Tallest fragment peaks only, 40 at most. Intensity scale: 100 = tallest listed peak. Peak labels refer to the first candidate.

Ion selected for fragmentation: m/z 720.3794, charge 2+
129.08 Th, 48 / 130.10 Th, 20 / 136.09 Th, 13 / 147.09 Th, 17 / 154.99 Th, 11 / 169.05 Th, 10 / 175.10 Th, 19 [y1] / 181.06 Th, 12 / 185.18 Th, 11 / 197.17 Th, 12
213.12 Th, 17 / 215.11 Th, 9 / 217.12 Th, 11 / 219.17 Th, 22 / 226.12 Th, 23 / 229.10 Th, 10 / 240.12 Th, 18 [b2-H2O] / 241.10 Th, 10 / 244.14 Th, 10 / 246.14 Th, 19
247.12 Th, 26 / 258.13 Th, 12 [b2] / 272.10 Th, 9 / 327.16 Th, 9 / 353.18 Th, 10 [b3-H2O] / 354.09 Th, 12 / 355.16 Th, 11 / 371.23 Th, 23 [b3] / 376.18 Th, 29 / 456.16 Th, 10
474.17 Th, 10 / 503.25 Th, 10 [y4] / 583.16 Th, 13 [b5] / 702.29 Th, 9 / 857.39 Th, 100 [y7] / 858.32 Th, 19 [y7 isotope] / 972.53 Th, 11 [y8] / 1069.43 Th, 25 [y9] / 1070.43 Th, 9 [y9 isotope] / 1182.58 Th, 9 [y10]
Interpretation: KELPDPQESIQR (almost certain, 99%)
Modified residues: none | Calculated mass: 1438.7416 Da | Error: +1.8 ppm | Matched intensity: 41% | Backbone bonds with an ion: 6 of 11 | Protein match: Serotransferrin (TF, Q29443) | Protein positions: 155-166 | Precursor neutral mass: 1438.744 Da | Termini: one end was not made by the enzyme

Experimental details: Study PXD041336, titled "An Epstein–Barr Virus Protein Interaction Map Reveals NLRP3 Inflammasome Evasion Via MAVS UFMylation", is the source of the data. Sample source (organism): Homo sapiens. Experimental condition: strain: P3HR-1 ZHT/RHT (Burkitt lymphoma B cell line, type II EBV); material: cells; genotype: doxycycline-inducible HA-tagged EBV ORF; treatment: lytic induction (4-hydroxytamoxifen 400 nM and sodium butyrate 500 µM) plus doxycycline 5 µg/ml bait induction; time: 24 h lytic induction, 15 h doxycycline; medium: RPMI-1640 with 10% FBS; extract: anti-HA affinity purification, HA peptide elution. Digested with trypsin. For these measurements the instrument was Orbitrap Fusion Lumos and fragmentation was done by HCD. MS2 resolution: low (0.5 m/z tolerance).